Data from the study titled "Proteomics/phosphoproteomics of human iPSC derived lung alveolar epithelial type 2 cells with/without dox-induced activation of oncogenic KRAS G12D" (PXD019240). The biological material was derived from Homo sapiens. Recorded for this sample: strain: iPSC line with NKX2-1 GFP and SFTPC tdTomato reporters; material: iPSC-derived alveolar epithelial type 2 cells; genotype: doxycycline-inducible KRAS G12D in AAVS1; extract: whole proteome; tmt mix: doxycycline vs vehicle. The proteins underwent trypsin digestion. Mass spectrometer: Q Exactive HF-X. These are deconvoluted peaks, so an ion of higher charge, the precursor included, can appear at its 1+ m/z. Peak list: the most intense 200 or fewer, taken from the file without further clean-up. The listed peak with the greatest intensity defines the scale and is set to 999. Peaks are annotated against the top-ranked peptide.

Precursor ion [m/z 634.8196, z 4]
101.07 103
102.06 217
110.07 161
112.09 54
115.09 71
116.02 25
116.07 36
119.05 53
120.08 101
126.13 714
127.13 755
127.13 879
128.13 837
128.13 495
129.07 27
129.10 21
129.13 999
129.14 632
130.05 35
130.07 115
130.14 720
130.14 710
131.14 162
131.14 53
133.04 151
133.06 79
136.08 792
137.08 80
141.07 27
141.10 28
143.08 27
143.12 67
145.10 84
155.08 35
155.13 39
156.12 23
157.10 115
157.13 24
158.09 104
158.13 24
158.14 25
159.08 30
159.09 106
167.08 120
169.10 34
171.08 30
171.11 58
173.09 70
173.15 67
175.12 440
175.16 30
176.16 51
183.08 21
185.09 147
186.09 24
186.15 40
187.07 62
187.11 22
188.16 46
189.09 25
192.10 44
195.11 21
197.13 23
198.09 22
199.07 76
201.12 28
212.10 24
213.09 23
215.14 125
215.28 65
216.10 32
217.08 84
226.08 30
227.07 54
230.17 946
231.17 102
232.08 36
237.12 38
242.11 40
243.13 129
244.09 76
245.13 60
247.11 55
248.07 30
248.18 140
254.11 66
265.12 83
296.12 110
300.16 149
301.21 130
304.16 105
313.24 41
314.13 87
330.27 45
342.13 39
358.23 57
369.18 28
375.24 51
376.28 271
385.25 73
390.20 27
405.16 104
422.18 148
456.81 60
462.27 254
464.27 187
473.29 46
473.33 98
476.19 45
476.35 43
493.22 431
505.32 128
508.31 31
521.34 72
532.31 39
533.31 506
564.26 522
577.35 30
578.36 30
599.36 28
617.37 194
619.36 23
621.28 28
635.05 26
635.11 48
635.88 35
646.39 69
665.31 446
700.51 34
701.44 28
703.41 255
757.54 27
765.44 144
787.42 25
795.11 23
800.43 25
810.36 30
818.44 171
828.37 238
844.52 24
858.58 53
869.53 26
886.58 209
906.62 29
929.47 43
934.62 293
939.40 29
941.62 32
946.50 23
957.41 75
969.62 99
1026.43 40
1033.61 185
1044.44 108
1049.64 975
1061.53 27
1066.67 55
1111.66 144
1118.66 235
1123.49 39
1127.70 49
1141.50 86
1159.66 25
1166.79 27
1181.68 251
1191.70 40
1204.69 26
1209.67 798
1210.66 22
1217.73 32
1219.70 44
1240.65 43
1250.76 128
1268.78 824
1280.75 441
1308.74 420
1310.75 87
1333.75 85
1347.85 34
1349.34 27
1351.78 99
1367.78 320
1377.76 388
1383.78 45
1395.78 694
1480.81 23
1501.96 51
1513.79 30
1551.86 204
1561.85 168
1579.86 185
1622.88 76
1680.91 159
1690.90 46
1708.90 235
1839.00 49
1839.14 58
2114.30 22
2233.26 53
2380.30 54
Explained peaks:
175.12,y1
422.18,y3
493.22,y4
564.26,y5
665.31,y6
828.37,y7
957.41,y8
1044.44,y9
1141.50,y10
301.21,b1
464.27,b2
577.35,b3
934.62,b4
1049.64,b5
1209.67,b6
1308.74,b7
1395.78,b8
1579.86,b10
1708.90,b11
158.09,y1-NH3
245.13,y2-NH3
405.16,y3-NH3
476.19,y4-NH3
810.36,y7-H2O
939.40,y8-H2O
1026.43,y9-H2O
1123.49,y10-H2O
1377.76,b8-H2O
1561.85,b10-H2O
1690.90,b11-H2O
906.62,a4
1181.68,a6
1280.75,a7
1367.78,a8
1551.86,a10
1680.91,a11
115.09,int. AA-CO
143.08,int. AA
145.10,int. TA-CO
155.08,int. TA-H2O
157.10,int. SP-CO
167.08,int. SP-H2O
169.10,int. VS-H2O
173.09,int. TA
185.09,int. SP
187.11,int. VS
189.09,int. SE-CO
199.07,int. SE-H2O
217.08,int. SE
232.08,int. AC[+57.0215]
237.12,int. YT-CO
247.11,int. YT-H2O
248.07,int. C[+57.0215]S
265.12,int. YT
296.12,int. PSE-H2O
314.13,int. PSE
473.29,int. K[+229.1629]D
102.06,immonium E
112.09,immonium R-NH3
133.04,immonium C(cam)
136.08,immonium Y
230.17,intact tag
126.13,tag reporter
127.13,tag reporter
127.13,tag reporter
128.13,tag reporter
128.13,tag reporter
129.13,tag reporter
129.14,tag reporter
130.14,tag reporter
130.14,tag reporter
131.14,tag reporter
131.14,tag reporter
137.08,immonium Y 13C
231.17,intact tag 13C
Rank 1: [+229.1629]-AYIK[+229.1629]DC[+57.0215]VSPSEYTAAC[+57.0215]SR, probability 99%
Mods: a TMT 6/10/11-plex tag on the N-terminus, a TMT 6/10/11-plex tag on K4, carbamidomethylation on C6 and carbamidomethylation on C16 | Elemental formula: C103[13C]8H176N26[15N]2O35S2 | Intensity explained: 68% | Bonds covered: 16 of 17 | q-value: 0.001 | From protein: Vacuolar protein sorting-associated protein 28 homolog (VPS28, Q9UK41) | Organism: Homo sapiens | Measured neutral mass: 2535.249 Da